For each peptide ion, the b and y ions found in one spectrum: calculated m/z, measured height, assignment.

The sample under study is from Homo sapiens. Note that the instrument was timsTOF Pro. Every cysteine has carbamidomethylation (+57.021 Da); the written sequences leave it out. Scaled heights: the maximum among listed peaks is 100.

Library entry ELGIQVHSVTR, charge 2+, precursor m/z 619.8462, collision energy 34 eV
276.167 = 48.1 <y(2)>
300.155 = 69.9 <b(3)>
375.235 = 43.6 <y(3)>
413.239 = 66.0 <b(4)>
462.267 = 45.5 <y(4)>
599.326 = 70.5 <y(5)>
640.366 = 35.9 <b(6)>
698.394 = 78.2 <y(6)>
777.425 = 41.7 <b(7)>
826.453 = 100.0 <y(7)>
939.537 = 88.5 <y(8)>
963.526 = 50.0 <b(9)>
996.559 = 59.0 <y(9)>

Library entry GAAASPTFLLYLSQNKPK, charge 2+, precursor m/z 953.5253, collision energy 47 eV
271.140 = 89.3 <b(4)>
614.362 = 84.5 <y(5)>
701.394 = 100.0 <y(6)>
814.478 = 90.5 <y(7)>
816.425 = 70.2 <b(9)>
977.541 = 40.5 <y(8)>
1203.710 = 61.9 <y(10)>
1548.878 = 10.7 <y(13)>

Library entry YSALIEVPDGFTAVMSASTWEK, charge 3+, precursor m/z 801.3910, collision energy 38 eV
251.103 = 61.9 <b(2)>
322.140 = 43.7 <b(3)>
435.224 = 40.1 <b(4)>
462.235 = 48.7 <y(3)>
519.750 = 46.2 <y(9)^2>
548.308 = 38.1 <b(5)>
563.282 = 33.0 <y(4)>
650.314 = 39.6 <y(5)>
677.350 = 27.4 <b(6)>
721.352 = 30.5 <y(6)>
765.351 = 44.2 <y(14)^2>
776.419 = 40.1 <b(7)>
808.384 = 100.0 <y(7)>
813.877 = 31.5 <y(15)^2>
939.424 = 60.9 <y(8)>
988.499 = 22.8 <b(9)>
1038.492 = 17.8 <y(9)>
1045.520 = 32.0 <b(10)>
1109.530 = 45.2 <y(10)>
1192.589 = 18.3 <b(11)>
1210.577 = 22.8 <y(11)>
1293.636 = 34.5 <b(12)>
1529.694 = 12.7 <y(14)>
1626.747 = 50.2 <y(15)>

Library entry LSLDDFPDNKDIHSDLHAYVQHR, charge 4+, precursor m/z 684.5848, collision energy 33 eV
455.736 = 89.4 <y(7)^2>
512.278 = 80.1 <y(8)^2>
681.837 = 92.7 <y(11)^2>
702.368 = 64.9 <y(5)>
738.379 = 56.3 <y(12)^2>
773.405 = 43.7 <y(6)>
795.892 = 58.9 <y(13)^2>
859.940 = 41.1 <y(14)^2>
910.464 = 100.0 <y(7)>
916.961 = 43.7 <y(15)^2>
981.963 = 35.8 <b(17)^2>
1017.452 = 15.9 <b(9)>
1023.001 = 42.4 <y(17)^2>
1138.575 = 45.0 <y(9)>
1145.547 = 49.7 <b(10)>
1154.049 = 8.6 <y(19)^2>
1225.607 = 41.7 <y(10)>

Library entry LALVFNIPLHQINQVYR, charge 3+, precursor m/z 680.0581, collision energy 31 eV
298.213 = 77.2 <b(3)>
338.182 = 73.5 <y(2)>
397.281 = 57.4 <b(4)>
529.281 = 100.0 <y(8)^2>
544.349 = 57.4 <b(5)>
565.309 = 64.0 <y(4)>
585.823 = 54.4 <y(9)^2>
634.349 = 85.3 <y(10)^2>
679.352 = 48.5 <y(5)>
690.891 = 76.5 <y(11)^2>
747.912 = 29.4 <y(12)^2>
792.436 = 74.3 <y(6)>
821.447 = 94.1 <y(13)^2>
870.981 = 66.9 <y(14)^2>
920.495 = 56.6 <y(7)>
927.523 = 50.7 <y(15)^2>
963.041 = 89.0 <y(16)^2>
1057.554 = 35.3 <y(8)>
1170.638 = 19.1 <y(9)>
1267.691 = 40.4 <y(10)>
1641.886 = 6.6 <y(13)>

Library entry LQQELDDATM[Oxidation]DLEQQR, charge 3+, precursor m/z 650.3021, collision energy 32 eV
431.236 = 32.2 <y(3)>
499.251 = 20.7 <b(4)>
518.740 = 43.2 <y(8)^2>
560.279 = 50.7 <y(4)>
612.335 = 24.7 <b(5)>
673.363 = 45.8 <y(5)>
727.362 = 100.0 <b(6)>
788.390 = 29.5 <y(6)>
913.426 = 31.3 <b(8)>
935.425 = 7.9 <y(7)>
1014.474 = 33.0 <b(9)>

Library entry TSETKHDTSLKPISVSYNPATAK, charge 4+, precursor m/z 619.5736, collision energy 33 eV
390.235 = 41.2 <y(4)>
487.287 = 59.5 <y(5)>
624.335 = 76.4 <y(12)^2>
719.880 = 57.4 <b(13)^2>
763.396 = 49.3 <b(14)^2>
764.394 = 64.2 <y(7)>
799.358 = 54.7 <b(7)>
812.931 = 100.0 <b(15)^2>
851.426 = 90.5 <y(8)>
950.494 = 23.6 <y(9)>
965.007 = 51.4 <y(18)^2>
987.438 = 59.5 <b(9)>
1037.526 = 41.9 <y(10)>
1247.663 = 38.5 <y(12)>

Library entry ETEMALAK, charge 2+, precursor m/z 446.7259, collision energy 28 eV
331.234 = 94.6 <y(3)>
402.271 = 100.0 <y(4)>
533.312 = 66.3 <y(5)>
662.354 = 60.9 <y(6)>
746.339 = 21.7 <b(7)>
763.402 = 71.7 <y(7)>

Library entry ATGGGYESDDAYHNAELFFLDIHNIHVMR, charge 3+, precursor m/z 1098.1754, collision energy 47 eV
405.228 = 48.6 <y(3)>
453.740 = 30.7 <y(7)^2>
507.220 = 9.3 <b(6)>
510.282 = 100.0 <y(8)^2>
542.287 = 55.7 <y(4)>
567.795 = 57.1 <y(9)^2>
636.262 = 47.1 <b(7)>
655.371 = 32.2 <y(5)>
769.414 = 32.9 <y(6)>
819.819 = 72.1 <b(16)^2>
827.948 = 80.7 <y(13)^2>
838.321 = 55.7 <b(9)>
876.361 = 47.9 <b(17)^2>
906.473 = 7.9 <y(7)>
953.348 = 70.7 <b(10)>
985.009 = 48.6 <y(16)^2>
1019.557 = 55.7 <y(8)>
1053.539 = 70.7 <y(17)^2>
1134.584 = 58.6 <y(9)>
1135.070 = 62.8 <y(18)^2>
1170.589 = 72.1 <y(19)^2>
1194.027 = 23.6 <b(22)^2>
1247.668 = 22.1 <y(10)>
1262.556 = 46.4 <b(23)^2>
1285.616 = 33.6 <y(21)^2>
1393.653 = 31.4 <y(23)^2>

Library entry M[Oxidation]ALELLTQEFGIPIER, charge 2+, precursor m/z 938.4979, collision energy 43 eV
514.298 = 100.0 <y(4)>
627.382 = 55.2 <y(5)>
684.404 = 47.7 <y(6)>
831.472 = 58.7 <y(7)>
960.515 = 23.3 <y(8)>
1088.573 = 47.7 <y(9)>
1189.621 = 22.1 <y(10)>
1302.705 = 40.7 <y(11)>

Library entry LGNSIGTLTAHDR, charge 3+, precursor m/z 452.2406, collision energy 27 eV
427.205 = 21.7 <y(3)>
435.725 = 41.1 <y(8)^2>
492.267 = 46.3 <y(9)^2>
498.242 = 92.6 <y(4)>
533.288 = 46.3 <b(11)^2>
535.783 = 61.1 <y(10)^2>
599.290 = 49.7 <y(5)>
712.374 = 44.6 <y(6)>
813.421 = 100.0 <y(7)>
870.443 = 81.7 <y(8)>
983.527 = 34.9 <y(9)>
1070.559 = 60.0 <y(10)>

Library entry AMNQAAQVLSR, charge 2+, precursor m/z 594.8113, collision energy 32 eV
474.303 = 100.0 <y(4)>
516.224 = 77.1 <b(5)>
602.362 = 63.3 <y(5)>
673.399 = 86.2 <y(6)>
715.319 = 49.5 <b(7)>
744.436 = 100.0 <y(7)>
872.495 = 81.6 <y(8)>
986.538 = 20.2 <y(9)>

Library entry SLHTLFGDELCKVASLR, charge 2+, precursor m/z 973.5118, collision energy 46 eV
338.182 = 100.0 <b(3)>
439.230 = 73.8 <b(4)>
552.314 = 39.5 <b(5)>
699.382 = 41.3 <b(6)>
756.404 = 51.2 <b(7)>
871.431 = 43.0 <b(8)>
1247.641 = 27.9 <y(11)>
1394.710 = 32.0 <y(12)>
1507.794 = 49.4 <y(13)>